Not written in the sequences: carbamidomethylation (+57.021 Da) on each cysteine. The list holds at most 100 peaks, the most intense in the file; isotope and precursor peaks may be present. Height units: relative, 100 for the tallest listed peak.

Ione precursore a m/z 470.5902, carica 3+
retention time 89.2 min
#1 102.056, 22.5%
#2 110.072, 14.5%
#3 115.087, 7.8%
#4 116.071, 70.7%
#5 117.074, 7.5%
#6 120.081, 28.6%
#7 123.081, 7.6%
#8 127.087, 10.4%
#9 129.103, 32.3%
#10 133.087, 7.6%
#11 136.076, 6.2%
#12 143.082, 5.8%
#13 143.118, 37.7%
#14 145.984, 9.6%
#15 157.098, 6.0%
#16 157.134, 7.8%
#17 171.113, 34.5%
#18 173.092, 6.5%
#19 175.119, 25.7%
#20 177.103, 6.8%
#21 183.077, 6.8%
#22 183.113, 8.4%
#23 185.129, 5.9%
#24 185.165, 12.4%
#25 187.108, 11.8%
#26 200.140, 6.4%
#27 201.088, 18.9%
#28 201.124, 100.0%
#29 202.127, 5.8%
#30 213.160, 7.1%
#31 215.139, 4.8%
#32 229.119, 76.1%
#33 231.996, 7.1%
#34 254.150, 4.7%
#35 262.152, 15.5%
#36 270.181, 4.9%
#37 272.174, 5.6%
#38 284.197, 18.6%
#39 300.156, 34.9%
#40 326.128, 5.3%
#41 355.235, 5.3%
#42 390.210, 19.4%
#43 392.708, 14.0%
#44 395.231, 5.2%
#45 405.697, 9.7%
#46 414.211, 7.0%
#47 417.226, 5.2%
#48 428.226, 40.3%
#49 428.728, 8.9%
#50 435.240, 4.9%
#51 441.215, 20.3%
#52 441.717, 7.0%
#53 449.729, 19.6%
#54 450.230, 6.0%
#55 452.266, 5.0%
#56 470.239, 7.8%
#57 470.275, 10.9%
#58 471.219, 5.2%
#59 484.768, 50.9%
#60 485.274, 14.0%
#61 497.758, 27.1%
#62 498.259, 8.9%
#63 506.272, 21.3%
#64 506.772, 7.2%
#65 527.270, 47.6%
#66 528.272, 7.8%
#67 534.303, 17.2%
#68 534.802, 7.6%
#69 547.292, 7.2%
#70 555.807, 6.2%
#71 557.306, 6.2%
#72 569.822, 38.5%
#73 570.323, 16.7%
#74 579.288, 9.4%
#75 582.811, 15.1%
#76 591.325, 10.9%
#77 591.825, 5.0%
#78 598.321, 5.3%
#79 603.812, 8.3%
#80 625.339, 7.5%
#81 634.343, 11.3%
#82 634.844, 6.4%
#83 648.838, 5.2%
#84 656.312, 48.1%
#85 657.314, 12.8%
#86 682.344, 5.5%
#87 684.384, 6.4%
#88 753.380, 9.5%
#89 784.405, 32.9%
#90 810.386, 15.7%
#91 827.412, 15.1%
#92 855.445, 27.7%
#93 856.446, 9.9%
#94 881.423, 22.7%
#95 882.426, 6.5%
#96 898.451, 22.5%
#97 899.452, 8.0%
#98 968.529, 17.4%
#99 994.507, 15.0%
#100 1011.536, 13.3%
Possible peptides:
* VEAVLAK[Carbamyl]EHQSR, fairly high, 90%
Modifications: carbamylation on K7 | Chemical formula: C59H100N20O20 | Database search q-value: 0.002 | From protein: Uncharacterized protein (NITINOP_0722, A0A0S4KMK9) | Taxon: Candidatus Nitrospira
Interpreted peaks:
  102.056 E immonium
  110.072 H immonium
  143.118 int. AV-CO
  157.134 int. LA-CO
  171.113 int. AV
  173.092 int. EA-CO
  175.119 y1
  183.077 int. EA-H2O
  185.129 int. LA
  185.165 int. VL-CO
  201.088 int. EA
  201.124 a2
  202.127 a2 M+1
  213.160 int. VL
  229.119 b2
  262.152 y2
  284.197 int. AVL
  300.156 b3
  355.235 int. AVLA
  390.210 y3
  405.697 y6-NH3^2
  414.211 y6^2
  441.215 y7-NH3^2
  441.717 y7-NH3^2 M+1
  449.729 y7^2
  450.230 y7^2 M+1
  485.274 int. LAK[Carbamyl]E
  497.758 y8-NH3^2
  498.259 y8-NH3^2 M+1
  506.272 y8^2
  506.772 y8^2 M+1
  527.270 y4
  528.272 y4 M+1
  547.292 y9-NH3^2
  555.807 y9^2
  582.811 y10-NH3^2
  591.325 y10^2
  591.825 y10^2 M+1
  656.312 y5
  657.314 y5 M+1
  810.386 y6-NH3
  827.412 y6
  881.423 y7-NH3
  882.426 y7-NH3 M+1
  898.451 y7
  899.452 y7 M+1
  994.507 y8-NH3
  1011.536 y8

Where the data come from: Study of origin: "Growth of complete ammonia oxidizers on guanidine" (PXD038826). Biological source: Candidatus Nitrospira inopinata. The digestion used trypsin. The instrument in this experiment was Q Exactive HF; ions were fragmented by HCD.